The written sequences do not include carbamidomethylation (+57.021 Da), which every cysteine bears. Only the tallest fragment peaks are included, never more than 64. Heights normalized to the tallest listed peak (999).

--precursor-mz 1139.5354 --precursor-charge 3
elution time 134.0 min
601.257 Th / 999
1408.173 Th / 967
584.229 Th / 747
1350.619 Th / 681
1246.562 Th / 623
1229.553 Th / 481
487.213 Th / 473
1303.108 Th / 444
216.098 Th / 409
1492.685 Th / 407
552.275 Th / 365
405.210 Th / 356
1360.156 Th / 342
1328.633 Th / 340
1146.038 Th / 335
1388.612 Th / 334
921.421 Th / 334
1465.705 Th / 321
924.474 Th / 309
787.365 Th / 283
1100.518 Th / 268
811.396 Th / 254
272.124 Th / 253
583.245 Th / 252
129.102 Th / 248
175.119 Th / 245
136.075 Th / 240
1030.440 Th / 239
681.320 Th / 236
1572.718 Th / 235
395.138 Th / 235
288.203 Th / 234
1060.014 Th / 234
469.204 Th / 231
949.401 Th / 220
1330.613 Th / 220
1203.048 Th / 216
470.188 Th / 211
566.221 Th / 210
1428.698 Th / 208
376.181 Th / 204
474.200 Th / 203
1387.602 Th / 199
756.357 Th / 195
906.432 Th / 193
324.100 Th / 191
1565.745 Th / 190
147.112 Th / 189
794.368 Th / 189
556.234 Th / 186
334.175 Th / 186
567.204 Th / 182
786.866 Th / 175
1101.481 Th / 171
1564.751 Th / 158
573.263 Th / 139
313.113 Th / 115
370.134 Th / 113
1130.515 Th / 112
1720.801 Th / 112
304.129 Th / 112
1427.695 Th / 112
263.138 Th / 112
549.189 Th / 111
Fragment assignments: 147.112 y(1); 405.210 y(4); 552.275 y(5); 681.320 y(6); 1030.440 y(9); 1101.481 y(10); 1229.553 y(12); 1387.602 y(14); 1572.718 y(16); 786.866 y(16)²⁺; 1203.048 y(24)²⁺; 1246.562 y(25)²⁺; 1303.108 y(26)²⁺; 1408.173 y(28)²⁺; 272.124 b(3); 487.213 b(5); 601.257 b(6); 811.396 b(8); 924.474 b(9); 469.204 b(5)-H2O; 470.188 b(5)-NH3; 583.245 b(6)-H2O; 584.229 b(6)-NH3; 794.368 b(8)-NH3; 129.102 a(2); 573.263 a(6); 216.098 internal-SQ; 787.365 y(16)²⁺ M+1; 1388.612 y(14) M+1
First choice: VGDSQNPLLSDGDLSTMIGKGTGAASFDEFGNSK picked at isotope +1
Confidence: highly likely
Modifications: none
Theoretical neutral mass: 3414.5885 Da
Share of listed intensity explained: 57%
Source protein: Transcription initiation factor IIB (GTF2B, Q00403)
Location: 67-100
Neutral mass: 3415.584 Da (M+1 peak)

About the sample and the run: The sample originates from Homo sapiens. Experimental condition: method: strong cation exchange fractionation; extract: strong cation exchange peptide fraction; fraction: SCX fraction 4. The digestion used trypsin. For these spectra the fragmentation method was HCD.